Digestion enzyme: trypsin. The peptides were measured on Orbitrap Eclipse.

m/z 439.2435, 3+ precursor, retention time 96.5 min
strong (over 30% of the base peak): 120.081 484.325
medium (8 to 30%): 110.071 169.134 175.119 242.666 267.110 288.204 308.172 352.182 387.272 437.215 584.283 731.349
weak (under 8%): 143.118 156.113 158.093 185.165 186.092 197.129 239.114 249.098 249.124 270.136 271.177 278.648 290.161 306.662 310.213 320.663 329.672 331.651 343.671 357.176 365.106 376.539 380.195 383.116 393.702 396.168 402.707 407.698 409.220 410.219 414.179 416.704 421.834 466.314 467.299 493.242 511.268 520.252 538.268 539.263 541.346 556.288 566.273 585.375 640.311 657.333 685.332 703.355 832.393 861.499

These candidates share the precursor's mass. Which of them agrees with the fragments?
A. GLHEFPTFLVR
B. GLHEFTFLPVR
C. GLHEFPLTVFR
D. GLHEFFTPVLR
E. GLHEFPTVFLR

GLHEFFTPVLR, listed as D.

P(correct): 99%
Assignments:
110.07 → immonium H
120.08 → immonium F
143.12 → a_2
158.09 → y_1-NH3
169.13 → internal PV-CO
175.12 → y_1
197.13 → internal PV
239.11 → internal HE-CO
242.67 → y_4(2+)
249.10 → internal HE-H2O
249.12 → internal FT
267.11 → internal HE
271.18 → y_2-NH3
288.20 → y_2
290.16 → b_3-H2O
308.17 → b_3
310.21 → internal PVL
357.18 → b_6-H2O(2+)
380.20 → internal LHE
387.27 → y_3
396.17 → internal HEF-H2O
407.70 → b_7-H2O(2+)
409.22 → a_4
414.18 → internal HEF
416.70 → b_7(2+)
437.22 → b_4
466.31 → y_4-H2O
467.30 → y_4-NH3
484.33 → y_4
493.24 → internal FFTP
556.29 → a_5
566.27 → b_5-H2O
584.28 → b_5
585.38 → y_5
703.36 → a_6
731.35 → b_6
832.39 → b_7
861.50 → y_7-H2O